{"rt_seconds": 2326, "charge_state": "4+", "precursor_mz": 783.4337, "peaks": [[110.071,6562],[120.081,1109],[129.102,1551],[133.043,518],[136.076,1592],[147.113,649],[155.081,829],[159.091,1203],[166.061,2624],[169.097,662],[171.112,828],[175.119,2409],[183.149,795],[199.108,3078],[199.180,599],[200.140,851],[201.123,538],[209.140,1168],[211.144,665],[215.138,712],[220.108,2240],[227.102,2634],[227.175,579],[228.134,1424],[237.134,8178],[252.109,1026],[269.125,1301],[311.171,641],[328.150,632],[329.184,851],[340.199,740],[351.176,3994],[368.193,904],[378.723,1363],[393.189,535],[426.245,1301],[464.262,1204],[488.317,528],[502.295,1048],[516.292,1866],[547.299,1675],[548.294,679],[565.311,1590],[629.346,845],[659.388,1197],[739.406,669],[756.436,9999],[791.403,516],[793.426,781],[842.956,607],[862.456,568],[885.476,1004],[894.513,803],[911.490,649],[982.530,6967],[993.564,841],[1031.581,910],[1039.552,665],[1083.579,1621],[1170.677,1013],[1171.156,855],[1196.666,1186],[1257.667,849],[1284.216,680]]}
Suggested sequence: VHNLTPEPGNVTIRGVHILTPEPGNVTIR
How sure: firm, 99%
Alternative assignments: nothing close
Mods: none
Molecular formula: C138H228N42O41
Monoisotopic mass: 3129.7047 Da
Precursor mass error: +0.3 ppm
Intensity explained: 72%
Bond coverage: 16 of 28
Neutral mass: 3129.706 Da
What each peak is: [(110.071, "imm. H"), (155.081, "internal PG"), (171.112, "internal TP-CO"), (175.119, "y1"), (199.108, "internal TP"), (199.180, "internal IL-CO"), (200.140, "internal NL-CO"), (201.123, "internal VT"), (209.140, "a2"), (215.138, "internal LT"), (227.102, "internal PE"), (227.175, "internal IL"), (228.134, "internal NL"), (237.134, "b2"), (252.109, "internal HN"), (269.125, "internal PGN"), (311.171, "internal NLT-H2O"), (328.150, "internal TPE"), (329.184, "internal NLT"), (351.176, "b3"), (368.193, "internal PGNV"), (378.723, "y7^2"), (464.262, "b4"), (488.317, "y4"), (547.299, "b5-H2O"), (565.311, "b5"), (659.388, "y6"), (739.406, "y7-NH3"), (756.436, "y7"), (791.403, "b7"), (793.426, "b15^2"), (842.956, "b16^2"), (885.476, "y8"), (911.490, "b17^2"), (982.530, "y9"), (1083.579, "y10"), (1196.666, "y11")]

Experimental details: Experimental condition: run type: standard. Fragmentation | HCD. Origin: chemical peptide synthesis.